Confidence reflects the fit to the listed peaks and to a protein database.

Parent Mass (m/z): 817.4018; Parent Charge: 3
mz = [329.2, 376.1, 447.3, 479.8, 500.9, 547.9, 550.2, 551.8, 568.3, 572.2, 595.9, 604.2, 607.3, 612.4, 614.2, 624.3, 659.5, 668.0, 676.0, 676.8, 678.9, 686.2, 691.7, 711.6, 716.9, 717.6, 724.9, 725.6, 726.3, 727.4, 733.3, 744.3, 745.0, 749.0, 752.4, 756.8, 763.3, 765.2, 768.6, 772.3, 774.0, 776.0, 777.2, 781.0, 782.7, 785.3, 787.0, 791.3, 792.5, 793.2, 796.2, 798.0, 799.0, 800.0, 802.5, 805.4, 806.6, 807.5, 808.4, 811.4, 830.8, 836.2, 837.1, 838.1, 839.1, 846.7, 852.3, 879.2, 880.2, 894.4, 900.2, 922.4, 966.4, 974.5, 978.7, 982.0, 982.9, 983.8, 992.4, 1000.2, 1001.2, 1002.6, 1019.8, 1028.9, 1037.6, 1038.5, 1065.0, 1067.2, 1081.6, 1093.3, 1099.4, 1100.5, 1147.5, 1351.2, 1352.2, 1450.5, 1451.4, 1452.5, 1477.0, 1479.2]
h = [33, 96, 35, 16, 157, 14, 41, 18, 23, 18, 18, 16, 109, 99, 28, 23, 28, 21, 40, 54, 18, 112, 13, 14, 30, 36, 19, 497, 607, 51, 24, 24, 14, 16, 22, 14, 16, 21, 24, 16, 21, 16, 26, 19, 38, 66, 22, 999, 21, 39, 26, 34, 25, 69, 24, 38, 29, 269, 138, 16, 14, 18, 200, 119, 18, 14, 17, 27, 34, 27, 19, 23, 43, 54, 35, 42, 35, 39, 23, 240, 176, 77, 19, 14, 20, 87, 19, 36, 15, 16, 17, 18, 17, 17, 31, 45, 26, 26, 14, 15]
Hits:
* [TMT6plex]-VFQSSTSQEQVYN[Deamidated]DC[Carbamidomethyl]AK[TMT6plex]	0.95
Elemental formula: C99[13C]8H166N24[15N]2O37S; Calculated mass: 2449.1837 Da; Matched intensity: 37%; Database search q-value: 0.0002; Protein match: Kinesin-1 heavy chain (Kif5b, Q61768); Measured neutral mass: 2449.184 Da; Order not shown by the fragments: F2-S4, S5-S7, Q8-E9, N13-D14
Assignments: y1 at 376.1, y2 at 447.3, y3 at 607.3, y6 at 1000.2, y6^2+ at 500.9, y7^2+ at 550.2, y8^2+ at 614.2, y13^2+ at 880.2, b1 at 329.2, b7 at 966.4, b9^2+ at 612.4, b11 at 1450.5, b11^2+ at 726.3, b12^2+ at 807.5, b14^2+ at 922.4, y12^2+ or y5 at 837.1, y6 isotope at 1001.2, b11 isotope at 1451.4

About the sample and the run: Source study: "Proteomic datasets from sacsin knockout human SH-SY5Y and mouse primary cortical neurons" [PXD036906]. Species sampled: Mus musculus. The digesting enzyme was trypsin. Fragmentation type: CID. Low-resolution MS/MS; allow 0.5 m/z on fragment masses.